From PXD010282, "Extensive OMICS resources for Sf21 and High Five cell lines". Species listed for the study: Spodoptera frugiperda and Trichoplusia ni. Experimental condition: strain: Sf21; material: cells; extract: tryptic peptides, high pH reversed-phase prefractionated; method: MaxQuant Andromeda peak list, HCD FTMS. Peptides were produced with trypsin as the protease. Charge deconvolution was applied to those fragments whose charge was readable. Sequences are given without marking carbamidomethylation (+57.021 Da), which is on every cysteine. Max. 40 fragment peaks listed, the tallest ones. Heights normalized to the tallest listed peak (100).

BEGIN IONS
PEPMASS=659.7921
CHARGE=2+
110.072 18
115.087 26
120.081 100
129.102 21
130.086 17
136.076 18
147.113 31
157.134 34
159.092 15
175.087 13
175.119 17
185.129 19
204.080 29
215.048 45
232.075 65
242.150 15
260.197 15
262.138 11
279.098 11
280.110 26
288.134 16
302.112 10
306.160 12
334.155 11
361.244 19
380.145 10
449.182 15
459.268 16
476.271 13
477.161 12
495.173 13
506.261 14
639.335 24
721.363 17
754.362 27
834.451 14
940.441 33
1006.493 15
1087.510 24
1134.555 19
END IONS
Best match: ACFWDYDTIK
Conf.: 99%
Modified residues: only the fixed ones | Molecular formula: C61H83N13O18S | Theoretical neutral mass: 1317.5700 Da | Error: -0.2 ppm | Explained intensity: 61% | Bonds covered: 8 of 9 | Observed mass: 1317.570 Da | Order not shown by the fragments: A1-C2
Assigned peaks: immonium F at 120.081, y1-H2O at 129.102, y1-NH3 at 130.086, immonium Y at 136.076, y1 at 147.113, immonium W at 159.092, a2 at 204.080, b2 at 232.075, y2 at 260.197, int. DY at 279.098, int. WD at 302.112, int. FW-CO at 306.160, int. FW at 334.155, y3 at 361.244, int. YDT at 380.145, int. FWD at 449.182, y4 at 476.271, int. DYDT at 495.173, y5 at 639.335, y6 at 754.362, y7 at 940.441, y8 at 1087.510